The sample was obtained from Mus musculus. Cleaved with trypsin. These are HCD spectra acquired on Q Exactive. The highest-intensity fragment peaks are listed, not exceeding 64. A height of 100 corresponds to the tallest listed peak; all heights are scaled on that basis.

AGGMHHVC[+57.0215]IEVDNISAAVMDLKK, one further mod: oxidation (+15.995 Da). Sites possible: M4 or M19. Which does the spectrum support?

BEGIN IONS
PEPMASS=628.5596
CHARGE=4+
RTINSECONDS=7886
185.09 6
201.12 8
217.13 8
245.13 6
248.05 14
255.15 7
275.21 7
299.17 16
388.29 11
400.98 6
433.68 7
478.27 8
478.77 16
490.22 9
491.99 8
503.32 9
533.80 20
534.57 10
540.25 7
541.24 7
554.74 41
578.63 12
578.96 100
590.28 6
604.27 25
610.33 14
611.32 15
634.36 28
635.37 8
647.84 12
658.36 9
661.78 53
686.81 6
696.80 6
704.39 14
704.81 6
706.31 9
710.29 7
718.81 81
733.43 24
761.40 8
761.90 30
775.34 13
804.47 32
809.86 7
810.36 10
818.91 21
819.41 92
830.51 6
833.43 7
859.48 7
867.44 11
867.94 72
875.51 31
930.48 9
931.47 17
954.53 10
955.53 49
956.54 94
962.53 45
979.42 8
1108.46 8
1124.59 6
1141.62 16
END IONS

For b12^2+ at 661.78, b13^2+ at 718.81 and y9 at 962.53, M4 gives a match and placement on M19 gives none. It sits on M4: AGGM[+15.9949]HHVC[+57.0215]IEVDNISAAVMDLKK.

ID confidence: almost certain, 99%
Labelled peaks: 275.21 y2, 388.29 y3, 503.32 y4, 634.36 y5, 733.43 y6, 804.47 y7, 875.51 y8, 962.53 y9, 706.31 b7, 433.68 b8^2+, 979.42 b9, 490.22 b9^2+, 1108.46 b10, 554.74 b10^2+, 604.27 b11^2+, 661.78 b12^2+, 718.81 b13^2+, 775.34 b14^2+, 710.29 b13-NH3^2+, 809.86 b15-H2O^2+, 810.36 b15-NH3^2+